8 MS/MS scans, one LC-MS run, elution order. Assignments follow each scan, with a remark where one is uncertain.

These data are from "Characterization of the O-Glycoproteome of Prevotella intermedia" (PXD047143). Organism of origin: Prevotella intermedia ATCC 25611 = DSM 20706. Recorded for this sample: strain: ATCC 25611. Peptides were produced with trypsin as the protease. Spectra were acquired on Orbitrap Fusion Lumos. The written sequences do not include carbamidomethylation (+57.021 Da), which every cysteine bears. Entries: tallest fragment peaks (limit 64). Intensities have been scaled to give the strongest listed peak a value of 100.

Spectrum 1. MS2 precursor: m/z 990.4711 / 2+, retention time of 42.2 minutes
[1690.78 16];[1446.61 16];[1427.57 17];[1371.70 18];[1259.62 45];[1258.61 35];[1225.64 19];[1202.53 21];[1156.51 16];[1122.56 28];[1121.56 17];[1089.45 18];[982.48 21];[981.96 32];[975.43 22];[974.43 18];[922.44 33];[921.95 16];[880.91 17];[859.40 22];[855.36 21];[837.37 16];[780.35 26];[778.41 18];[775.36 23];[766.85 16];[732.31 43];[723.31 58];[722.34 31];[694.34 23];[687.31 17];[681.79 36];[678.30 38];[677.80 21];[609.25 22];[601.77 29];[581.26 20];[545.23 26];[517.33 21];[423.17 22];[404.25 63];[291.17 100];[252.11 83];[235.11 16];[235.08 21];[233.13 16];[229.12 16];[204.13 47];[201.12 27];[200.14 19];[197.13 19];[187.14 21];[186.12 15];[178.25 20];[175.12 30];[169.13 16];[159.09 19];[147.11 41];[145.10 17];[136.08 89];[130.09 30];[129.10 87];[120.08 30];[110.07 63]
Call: HNGGGWLHDDLCTLLSGK - near certain, 99%
Modified residues: only the fixed ones | Calculated mass: 1978.9319 Da
Peak identities:
[1690.78 16] (none);[1446.61 16] (none);[1427.57 17] (none);[1371.70 18] (y12);[1259.62 45] (y11 iso1);[1258.61 35] (y11);[1225.64 19] (none);[1202.53 21] (b11);[1156.51 16] (none);[1122.56 28] (none);[1121.56 17] (y10);[1089.45 18] (b10);[982.48 21] (none);[981.96 32] (precursor-NH3 2+);[975.43 22] (b9 iso1);[974.43 18] (b9);[922.44 33] (y17 2+ iso1);[921.95 16] (y17 2+);[880.91 17] (none);[859.40 22] (b8);[855.36 21] (none);[837.37 16] (none);[780.35 26] (b14-NH3 2+);[778.41 18] (y7);[775.36 23] (none);[766.85 16] (none);[732.31 43] (b13 2+);[723.31 58] (b13-H2O 2+);[722.34 31] (b7);[694.34 23] (a7);[687.31 17] (none);[681.79 36] (b12 2+);[678.30 38] (none);[677.80 21] (none);[609.25 22] (b6);[601.77 29] (b11 2+);[581.26 20] (a6);[545.23 26] (b10 2+);[517.33 21] (y5);[423.17 22] (b5);[404.25 63] (y4);[291.17 100] (y3);[252.11 83] (b2);[235.11 16] (none);[235.08 21] (b2-NH3);[233.13 16] (none);[229.12 16] (int DL);[204.13 47] (y2);[201.12 27] (int LS);[200.14 19] (none);[197.13 19] (none);[187.14 21] (none);[186.12 15] (y2-H2O);[178.25 20] (none);[175.12 30] (none);[169.13 16] (none);[159.09 19] (Imm-W);[147.11 41] (y1);[145.10 17] (none);[136.08 89] (none);[130.09 30] (y1-NH3);[129.10 87] (y1-H2O);[120.08 30] (none);[110.07 63] (Imm-H)

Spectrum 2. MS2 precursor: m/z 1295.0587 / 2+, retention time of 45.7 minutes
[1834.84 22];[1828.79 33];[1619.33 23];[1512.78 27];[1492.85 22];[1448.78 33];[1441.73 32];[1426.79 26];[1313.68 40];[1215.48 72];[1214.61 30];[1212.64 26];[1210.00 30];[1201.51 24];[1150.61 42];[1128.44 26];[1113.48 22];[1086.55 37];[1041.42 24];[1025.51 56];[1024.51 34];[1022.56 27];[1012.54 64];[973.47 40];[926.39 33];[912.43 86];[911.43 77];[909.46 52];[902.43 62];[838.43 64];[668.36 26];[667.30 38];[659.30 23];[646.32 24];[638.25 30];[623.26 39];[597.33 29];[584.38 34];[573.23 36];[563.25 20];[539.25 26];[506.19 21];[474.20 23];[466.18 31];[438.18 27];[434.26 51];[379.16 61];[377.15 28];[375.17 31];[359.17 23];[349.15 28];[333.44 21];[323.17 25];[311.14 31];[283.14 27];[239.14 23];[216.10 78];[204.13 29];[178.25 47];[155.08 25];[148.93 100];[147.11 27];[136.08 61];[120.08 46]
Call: GLPGYGSEWNEAISSDW[+15.9949]TGQCMK - likely, 70%; or GLPGYGSEWNEAISSDWTGQCM[+15.9949]K - long shot, 20%
Peak identities, assuming the first:
[1834.84 22] (none);[1828.79 33] (none);[1619.33 23] (none);[1512.78 27] (none);[1492.85 22] (none);[1448.78 33] (none);[1441.73 32] (none);[1426.79 26] (none);[1313.68 40] (none);[1215.48 72] (y10);[1214.61 30] (none);[1212.64 26] (none);[1210.00 30] (y21 2+);[1201.51 24] (none);[1150.61 42] (none);[1128.44 26] (y9);[1113.48 22] (none);[1086.55 37] (none);[1041.42 24] (y8);[1025.51 56] (none);[1024.51 34] (none);[1022.56 27] (none);[1012.54 64] (none);[973.47 40] (none);[926.39 33] (y7);[912.43 86] (none);[911.43 77] (none);[909.46 52] (none);[902.43 62] (none);[838.43 64] (none);[668.36 26] (none);[667.30 38] (none);[659.30 23] (none);[646.32 24] (none);[638.25 30] (none);[623.26 39] (y5);[597.33 29] (none);[584.38 34] (none);[573.23 36] (none);[563.25 20] (none);[539.25 26] (none);[506.19 21] (none);[474.20 23] (none);[466.18 31] (none);[438.18 27] (y3);[434.26 51] (none);[379.16 61] (none);[377.15 28] (none);[375.17 31] (none);[359.17 23] (none);[349.15 28] (none);[333.44 21] (none);[323.17 25] (none);[311.14 31] (none);[283.14 27] (none);[239.14 23] (none);[216.10 78] (none);[204.13 29] (none);[178.25 47] (none);[155.08 25] (none);[148.93 100] (none);[147.11 27] (y1);[136.08 61] (Imm-Y);[120.08 46] (none)

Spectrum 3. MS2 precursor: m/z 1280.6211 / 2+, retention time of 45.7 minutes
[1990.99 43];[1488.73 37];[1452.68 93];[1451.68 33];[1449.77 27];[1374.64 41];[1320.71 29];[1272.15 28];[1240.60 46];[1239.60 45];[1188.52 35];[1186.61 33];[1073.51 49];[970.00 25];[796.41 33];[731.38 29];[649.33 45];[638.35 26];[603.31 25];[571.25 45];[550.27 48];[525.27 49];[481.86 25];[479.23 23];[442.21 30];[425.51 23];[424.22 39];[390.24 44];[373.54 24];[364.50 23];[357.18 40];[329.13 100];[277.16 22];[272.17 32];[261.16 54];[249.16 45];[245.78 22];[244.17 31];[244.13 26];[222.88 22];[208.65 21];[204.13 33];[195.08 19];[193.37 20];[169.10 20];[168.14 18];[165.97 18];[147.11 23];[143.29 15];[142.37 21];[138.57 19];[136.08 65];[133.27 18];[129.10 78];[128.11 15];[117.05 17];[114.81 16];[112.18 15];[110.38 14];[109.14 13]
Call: KVVDAAM[+15.9949]DNLISVDNYFVCSVGK - very likely, 90%
Modified residues: oxidation on M7 | Calculated mass: 2559.2349 Da
Peak identities:
[1990.99 43] (none);[1488.73 37] (none);[1452.68 93] (none);[1451.68 33] (none);[1449.77 27] (none);[1374.64 41] (y12);[1320.71 29] (none);[1272.15 28] (none);[1240.60 46] (none);[1239.60 45] (none);[1188.52 35] (y10);[1186.61 33] (b11);[1073.51 49] (none);[970.00 25] (none);[796.41 33] (y7);[731.38 29] (b7);[649.33 45] (y6);[638.35 26] (none);[603.31 25] (none);[571.25 45] (none);[550.27 48] (y5);[525.27 49] (none);[481.86 25] (none);[479.23 23] (none);[442.21 30] (none);[425.51 23] (none);[424.22 39] (none);[390.24 44] (y4);[373.54 24] (none);[364.50 23] (none);[357.18 40] (int VDAA);[329.13 100] (none);[277.16 22] (none);[272.17 32] (none);[261.16 54] (none);[249.16 45] (none);[245.78 22] (none);[244.17 31] (none);[244.13 26] (int SVG);[222.88 22] (none);[208.65 21] (none);[204.13 33] (y2);[195.08 19] (none);[193.37 20] (none);[169.10 20] (none);[168.14 18] (none);[165.97 18] (none);[147.11 23] (y1);[143.29 15] (none);[142.37 21] (none);[138.57 19] (none);[136.08 65] (Imm-Y);[133.27 18] (none);[129.10 78] (y1-H2O);[128.11 15] (none);[117.05 17] (none);[114.81 16] (none);[112.18 15] (none);[110.38 14] (none);[109.14 13] (none)

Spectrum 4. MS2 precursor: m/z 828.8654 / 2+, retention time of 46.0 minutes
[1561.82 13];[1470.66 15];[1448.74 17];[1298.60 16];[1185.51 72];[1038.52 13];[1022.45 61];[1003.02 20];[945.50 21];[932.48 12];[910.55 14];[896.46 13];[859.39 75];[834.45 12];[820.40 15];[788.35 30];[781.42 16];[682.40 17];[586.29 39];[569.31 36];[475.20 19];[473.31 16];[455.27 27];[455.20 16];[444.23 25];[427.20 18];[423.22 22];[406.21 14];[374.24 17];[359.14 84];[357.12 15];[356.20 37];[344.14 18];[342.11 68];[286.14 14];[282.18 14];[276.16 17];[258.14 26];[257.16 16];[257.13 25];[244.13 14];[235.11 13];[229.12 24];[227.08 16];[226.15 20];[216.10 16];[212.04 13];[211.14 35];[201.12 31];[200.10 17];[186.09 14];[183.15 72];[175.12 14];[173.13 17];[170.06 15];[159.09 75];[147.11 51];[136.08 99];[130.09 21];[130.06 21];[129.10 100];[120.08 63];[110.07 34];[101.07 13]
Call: WGDIYYASDYFEK - near certain, 99%
Modified residues: none | Calculated mass: 1655.7144 Da
Peak identities:
[1561.82 13] (none);[1470.66 15] (y12);[1448.74 17] (none);[1298.60 16] (y10);[1185.51 72] (y9);[1038.52 13] (none);[1022.45 61] (y8);[1003.02 20] (none);[945.50 21] (none);[932.48 12] (none);[910.55 14] (none);[896.46 13] (none);[859.39 75] (y7);[834.45 12] (none);[820.40 15] (none);[788.35 30] (y6);[781.42 16] (none);[682.40 17] (none);[586.29 39] (y4);[569.31 36] (none);[475.20 19] (none);[473.31 16] (none);[455.27 27] (none);[455.20 16] (none);[444.23 25] (none);[427.20 18] (none);[423.22 22] (y3);[406.21 14] (none);[374.24 17] (none);[359.14 84] (b3);[357.12 15] (none);[356.20 37] (none);[344.14 18] (none);[342.11 68] (none);[286.14 14] (int GDI);[282.18 14] (none);[276.16 17] (y2);[258.14 26] (y2-H2O);[257.16 16] (none);[257.13 25] (none);[244.13 14] (none);[235.11 13] (int YA);[229.12 24] (int DI);[227.08 16] (none);[226.15 20] (none);[216.10 16] (none);[212.04 13] (none);[211.14 35] (none);[201.12 31] (int DI-CO);[200.10 17] (none);[186.09 14] (none);[183.15 72] (none);[175.12 14] (none);[173.13 17] (none);[170.06 15] (none);[159.09 75] (Imm-W);[147.11 51] (y1);[136.08 99] (Imm-Y);[130.09 21] (y1-NH3);[130.06 21] (none);[129.10 100] (y1-H2O);[120.08 63] (Imm-F);[110.07 34] (none);[101.07 13] (none)

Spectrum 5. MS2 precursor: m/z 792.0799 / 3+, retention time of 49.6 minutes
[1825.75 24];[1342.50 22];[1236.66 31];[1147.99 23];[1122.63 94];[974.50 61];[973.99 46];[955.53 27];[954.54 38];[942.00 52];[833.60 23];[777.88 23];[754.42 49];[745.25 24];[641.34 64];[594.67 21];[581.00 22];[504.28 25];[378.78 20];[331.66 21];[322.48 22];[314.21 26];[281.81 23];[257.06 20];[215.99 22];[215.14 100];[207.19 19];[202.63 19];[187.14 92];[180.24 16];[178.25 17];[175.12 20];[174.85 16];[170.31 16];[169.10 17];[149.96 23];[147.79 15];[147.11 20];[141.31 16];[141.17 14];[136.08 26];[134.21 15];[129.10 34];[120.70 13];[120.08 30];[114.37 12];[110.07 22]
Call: TLVNPFGVM[+15.9949]YNPASILHTVER - near certain, 99%
Modified residues: oxidation on M9 | Calculated mass: 2373.2151 Da
Peak identities:
[1825.75 24] (none);[1342.50 22] (none);[1236.66 31] (y11);[1147.99 23] (none);[1122.63 94] (y10);[974.50 61] (y17 2+ iso1);[973.99 46] (y17 2+);[955.53 27] (none);[954.54 38] (y8);[942.00 52] (y17-CH4SO 2+);[833.60 23] (none);[777.88 23] (none);[754.42 49] (y6);[745.25 24] (none);[641.34 64] (y5);[594.67 21] (none);[581.00 22] (none);[504.28 25] (y4);[378.78 20] (none);[331.66 21] (none);[322.48 22] (none);[314.21 26] (b3);[281.81 23] (none);[257.06 20] (none);[215.99 22] (none);[215.14 100] (b2);[207.19 19] (none);[202.63 19] (none);[187.14 92] (a2);[180.24 16] (none);[178.25 17] (none);[175.12 20] (y1);[174.85 16] (none);[170.31 16] (none);[169.10 17] (int PA);[149.96 23] (none);[147.79 15] (none);[147.11 20] (none);[141.31 16] (none);[141.17 14] (none);[136.08 26] (Imm-Y);[134.21 15] (none);[129.10 34] (none);[120.70 13] (none);[120.08 30] (Imm-F);[114.37 12] (none);[110.07 22] (Imm-H)

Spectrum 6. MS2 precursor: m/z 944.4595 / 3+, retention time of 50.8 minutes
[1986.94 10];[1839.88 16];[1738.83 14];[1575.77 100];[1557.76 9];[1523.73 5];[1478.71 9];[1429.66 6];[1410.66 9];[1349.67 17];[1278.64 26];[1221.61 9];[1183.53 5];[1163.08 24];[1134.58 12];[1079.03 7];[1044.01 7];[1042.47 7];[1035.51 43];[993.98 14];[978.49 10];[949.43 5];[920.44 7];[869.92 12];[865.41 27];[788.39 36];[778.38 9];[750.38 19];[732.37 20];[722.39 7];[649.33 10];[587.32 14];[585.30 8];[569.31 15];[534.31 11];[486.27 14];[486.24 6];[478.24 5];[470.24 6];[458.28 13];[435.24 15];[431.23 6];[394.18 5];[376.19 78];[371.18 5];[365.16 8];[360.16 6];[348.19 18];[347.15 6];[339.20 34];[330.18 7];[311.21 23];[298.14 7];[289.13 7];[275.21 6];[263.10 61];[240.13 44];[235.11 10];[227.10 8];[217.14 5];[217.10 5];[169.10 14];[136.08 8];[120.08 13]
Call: FDIMPAAVFTYPEAGSVGLSEDVCKK - near certain, 99%
Modified residues: only the fixed ones | Calculated mass: 2830.3558 Da
Peak identities:
[1986.94 10] (y18);[1839.88 16] (y17);[1738.83 14] (y16);[1575.77 100] (y15);[1557.76 9] (y15-H2O);[1523.73 5] (none);[1478.71 9] (y14);[1429.66 6] (none);[1410.66 9] (none);[1349.67 17] (y13);[1278.64 26] (y12);[1221.61 9] (y11);[1183.53 5] (none);[1163.08 24] (y22 2+);[1134.58 12] (y10);[1079.03 7] (y20 2+);[1044.01 7] (none);[1042.47 7] (none);[1035.51 43] (y9);[993.98 14] (y18 2+);[978.49 10] (y8);[949.43 5] (none);[920.44 7] (y17 2+);[869.92 12] (y16 2+);[865.41 27] (y7);[788.39 36] (y15 2+);[778.38 9] (y6);[750.38 19] (none);[732.37 20] (none);[722.39 7] (none);[649.33 10] (y5);[587.32 14] (int PAAVFT);[585.30 8] (none);[569.31 15] (none);[534.31 11] (y4);[486.27 14] (int PAAVF);[486.24 6] (none);[478.24 5] (none);[470.24 6] (none);[458.28 13] (none);[435.24 15] (y3);[431.23 6] (none);[394.18 5] (none);[376.19 78] (b3);[371.18 5] (int MPAA);[365.16 8] (none);[360.16 6] (int DIM);[348.19 18] (a3);[347.15 6] (none);[339.20 34] (int PAAV);[330.18 7] (none);[311.21 23] (none);[298.14 7] (int PEA);[289.13 7] (int CK);[275.21 6] (y2);[263.10 61] (b2);[240.13 44] (int PAA);[235.11 10] (a2);[227.10 8] (int PE);[217.14 5] (none);[217.10 5] (none);[169.10 14] (int PA);[136.08 8] (Imm-Y);[120.08 13] (Imm-F)

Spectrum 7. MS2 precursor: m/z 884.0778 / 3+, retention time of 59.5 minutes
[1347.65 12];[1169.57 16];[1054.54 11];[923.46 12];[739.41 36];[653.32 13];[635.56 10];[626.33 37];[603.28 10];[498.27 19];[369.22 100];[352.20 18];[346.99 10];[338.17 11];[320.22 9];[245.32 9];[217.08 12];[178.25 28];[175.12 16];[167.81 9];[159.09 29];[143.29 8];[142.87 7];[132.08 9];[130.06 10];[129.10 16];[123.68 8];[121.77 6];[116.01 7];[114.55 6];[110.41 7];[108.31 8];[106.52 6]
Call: WTDKVM[+15.9949]ELM[+15.9949]DTVDEWIQEPPR - very likely, 90%
Modified residues: oxidation on M6 and oxidation on M9 | Calculated mass: 2649.2091 Da
Peak identities:
[1347.65 12] (none);[1169.57 16] (y9);[1054.54 11] (y8);[923.46 12] (none);[739.41 36] (y6);[653.32 13] (none);[635.56 10] (none);[626.33 37] (y5);[603.28 10] (none);[498.27 19] (y4);[369.22 100] (y3);[352.20 18] (y3-NH3);[346.99 10] (none);[338.17 11] (none);[320.22 9] (none);[245.32 9] (none);[217.08 12] (int TD);[178.25 28] (none);[175.12 16] (y1);[167.81 9] (none);[159.09 29] (Imm-W);[143.29 8] (none);[142.87 7] (none);[132.08 9] (none);[130.06 10] (none);[129.10 16] (none);[123.68 8] (none);[121.77 6] (none);[116.01 7] (none);[114.55 6] (none);[110.41 7] (none);[108.31 8] (none);[106.52 6] (none)

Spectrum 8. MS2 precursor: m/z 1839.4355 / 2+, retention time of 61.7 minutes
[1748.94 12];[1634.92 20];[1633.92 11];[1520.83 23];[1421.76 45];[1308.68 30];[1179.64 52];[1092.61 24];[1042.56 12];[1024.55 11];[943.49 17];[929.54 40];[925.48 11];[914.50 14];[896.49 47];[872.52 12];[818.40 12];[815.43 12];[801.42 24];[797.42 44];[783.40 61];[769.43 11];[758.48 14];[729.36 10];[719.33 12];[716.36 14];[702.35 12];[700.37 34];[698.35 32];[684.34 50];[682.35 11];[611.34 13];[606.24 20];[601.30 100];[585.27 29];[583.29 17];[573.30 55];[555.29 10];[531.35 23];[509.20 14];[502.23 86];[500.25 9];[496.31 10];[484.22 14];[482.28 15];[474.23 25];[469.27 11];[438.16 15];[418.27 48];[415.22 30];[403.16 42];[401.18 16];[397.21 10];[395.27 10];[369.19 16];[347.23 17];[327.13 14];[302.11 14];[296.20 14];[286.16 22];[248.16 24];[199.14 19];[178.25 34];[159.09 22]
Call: VVTDWVTIQPNDAPETYDLVLESYGNNLIAVTK - near certain, 99%
Modified residues: none | Calculated mass: 3676.8512 Da
Peak identities:
[1748.94 12] (y16);[1634.92 20] (y15 iso1);[1633.92 11] (y15);[1520.83 23] (y14);[1421.76 45] (y13);[1308.68 30] (y12);[1179.64 52] (y11);[1092.61 24] (y10);[1042.56 12] (b9);[1024.55 11] (b9-H2O);[943.49 17] (none);[929.54 40] (y9);[925.48 11] (none);[914.50 14] (b8);[896.49 47] (b8-H2O);[872.52 12] (y8);[818.40 12] (none);[815.43 12] (none);[801.42 24] (b7);[797.42 44] (none);[783.40 61] (b7-H2O);[769.43 11] (none);[758.48 14] (y7);[729.36 10] (none);[719.33 12] (int PETYDL);[716.36 14] (none);[702.35 12] (none);[700.37 34] (b6);[698.35 32] (none);[684.34 50] (none);[682.35 11] (b6-H2O);[611.34 13] (none);[606.24 20] (int PETYD);[601.30 100] (b5);[585.27 29] (none);[583.29 17] (b5-H2O);[573.30 55] (a5);[555.29 10] (none);[531.35 23] (y5);[509.20 14] (none);[502.23 86] (int VTDW);[500.25 9] (none);[496.31 10] (none);[484.22 14] (none);[482.28 15] (none);[474.23 25] (none);[469.27 11] (none);[438.16 15] (none);[418.27 48] (y4);[415.22 30] (b4);[403.16 42] (int TDW);[401.18 16] (int DWV);[397.21 10] (b4-H2O);[395.27 10] (none);[369.19 16] (none);[347.23 17] (y3);[327.13 14] (int PND);[302.11 14] (int DW);[296.20 14] (none);[286.16 22] (int WV);[248.16 24] (y2);[199.14 19] (b2);[178.25 34] (none);[159.09 22] (Imm-W)